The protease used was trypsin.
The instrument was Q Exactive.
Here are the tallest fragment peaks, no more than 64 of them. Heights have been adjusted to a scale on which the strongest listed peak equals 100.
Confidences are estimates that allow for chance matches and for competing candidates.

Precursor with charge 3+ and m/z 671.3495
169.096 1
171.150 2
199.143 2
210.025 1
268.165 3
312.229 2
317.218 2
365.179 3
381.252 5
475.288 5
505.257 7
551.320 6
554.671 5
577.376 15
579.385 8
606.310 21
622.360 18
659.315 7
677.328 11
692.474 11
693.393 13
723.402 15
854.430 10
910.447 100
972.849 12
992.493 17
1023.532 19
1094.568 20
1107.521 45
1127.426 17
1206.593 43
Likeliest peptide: QSFVTNLQALGC[+57.0215]AASFGLK (prob. 90%)
Modified residues: carbamidomethylation on C12 | Formula: C89H142N24O27S | Monoisotopic mass: 2011.0197 Da | Mass error: +3.5 ppm | Observed mass: 2011.027 Da | Residues whose order the peaks leave open: Q1-N6, L7-Q8, G11-C12, S15-F16, G17-K19
Fragment assignments:
317.22: y3
551.32: y5
622.36: y6
659.32: b6-H2O
677.33: b6
693.39: y7
910.45: y9
1023.53: y10
1094.57: y11
Looks chimeric with: VVLPAVLLVDGDTITTDAAK/3 at m/z 671.05, with b2 199.14, b3 312.23, b6 579.39, y6 606.31, b7 692.47, y10 992.49, y11 1107.52, y12 1206.59